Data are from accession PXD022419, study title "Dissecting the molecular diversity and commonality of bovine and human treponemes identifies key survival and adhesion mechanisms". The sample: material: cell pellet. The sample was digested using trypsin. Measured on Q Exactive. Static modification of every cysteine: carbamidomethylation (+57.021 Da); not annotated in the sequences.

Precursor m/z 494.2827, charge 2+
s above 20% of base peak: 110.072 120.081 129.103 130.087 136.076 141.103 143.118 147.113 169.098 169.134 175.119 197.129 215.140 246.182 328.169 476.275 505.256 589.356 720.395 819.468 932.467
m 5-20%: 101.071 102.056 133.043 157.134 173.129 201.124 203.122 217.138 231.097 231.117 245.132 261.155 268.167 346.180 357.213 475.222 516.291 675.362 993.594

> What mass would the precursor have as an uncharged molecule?
The value is 986.551 Da, the product of (m/z − 1.00728) and 2.

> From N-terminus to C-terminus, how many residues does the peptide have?
The peptide has 9 residues.

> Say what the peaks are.
147.113  y1+
246.182  y2+
476.275  y4+
589.356  y5+
720.395  y6+
819.468  y7+
169.098  b2+
268.167  b3+
129.103  y1-H2O+
130.087  y1-NH3+
357.213  y3-H2O+
141.103  a2+
328.169  internal-PVM
346.180  internal-MIT
475.222  internal-MITE
102.056  imm(E)

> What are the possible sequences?
APVMITEVK, 0.99

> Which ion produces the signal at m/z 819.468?
m/z 819.468 corresponds to y7+, i.e. the last 7 residues (VMITEVK), charge 1+.

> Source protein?
Uncharacterized protein (HMPREF9195_01376, A0AA87NRL0, Treponema medium), residues 321 to 329.

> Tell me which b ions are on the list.
b2 and b3.